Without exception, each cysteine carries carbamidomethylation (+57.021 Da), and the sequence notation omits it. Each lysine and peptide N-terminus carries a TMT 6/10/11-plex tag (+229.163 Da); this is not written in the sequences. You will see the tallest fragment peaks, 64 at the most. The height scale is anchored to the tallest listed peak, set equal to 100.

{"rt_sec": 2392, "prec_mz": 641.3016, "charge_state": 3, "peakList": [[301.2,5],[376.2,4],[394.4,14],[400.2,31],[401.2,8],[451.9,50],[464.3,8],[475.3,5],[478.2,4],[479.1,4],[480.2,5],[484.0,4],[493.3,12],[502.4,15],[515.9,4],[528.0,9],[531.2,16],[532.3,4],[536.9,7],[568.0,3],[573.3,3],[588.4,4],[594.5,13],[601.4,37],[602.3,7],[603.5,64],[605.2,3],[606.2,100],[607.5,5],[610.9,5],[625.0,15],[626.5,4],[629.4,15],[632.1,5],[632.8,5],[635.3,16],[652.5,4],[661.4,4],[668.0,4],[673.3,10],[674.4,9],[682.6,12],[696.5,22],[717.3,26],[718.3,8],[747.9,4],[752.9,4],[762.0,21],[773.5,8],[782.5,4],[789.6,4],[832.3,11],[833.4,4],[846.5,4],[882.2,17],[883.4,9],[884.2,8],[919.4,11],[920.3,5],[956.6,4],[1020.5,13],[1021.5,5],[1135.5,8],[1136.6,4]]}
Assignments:
400.2,y4
531.2,y5
717.3,y6
832.3,y7
919.4,y8
1020.5,y9
1135.5,y10
661.4,y11++
301.2,b1
464.3,b2
601.4,b3
394.4,b4++
451.9,b5++
603.5,b8++
696.5,b9++
762.0,b10++
594.5,b8-H2O++
573.3,a3
502.4,b6++ or y9-NH3++
635.3,prec-H2O+++
401.2,y4 13C
532.3,y5 13C
602.3,b3 13C
718.3,y6 13C
833.4,y7 13C
920.3,y8 13C
1021.5,y9 13C
1136.6,y10 13C
Candidate: AYHWDTSDWMPGAR, almost certain, 99%
Chemical formula: C84[13C]4H121N22[15N]O24S
Explained intensity: 57%
Cleavages seen: 10 of 13
Protein: Protocadherin Fat 3 (FAT3, Q8TDW7)
Protein positions: 4351-4364
Neutral mass: 1920.883 Da
Order taken from the database: P11-R14

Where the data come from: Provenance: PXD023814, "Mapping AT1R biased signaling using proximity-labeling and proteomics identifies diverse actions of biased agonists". The sample was sourced from Homo sapiens. The study maps proteins near the angiotensin II type 1 receptor (AT1R) after stimulation with six ligands of different bias (full agonist, partial agonist, G protein-biased and beta-arrestin-biased agonists) at 90 s, 10 min and 60 min, using APEX peroxidase proximity labeling in receptor-overexpressing cells. Biotinylated proteins were enriched and quantified by multiplexed TMT proteomics, with four independent experiments per time point. Sample conditions: material: cells (streptavidin-enriched proximity-labeled proteins); genotype: doxycycline-inducible AT1R-APEX overexpression; extract: biotin-streptavidin enrichment; method: TMT multiplexed labeling, Orbitrap. Protease used: trypsin. Precursors were fragmented using CID. Fragments were measured at unit resolution, so match them within 0.5 m/z.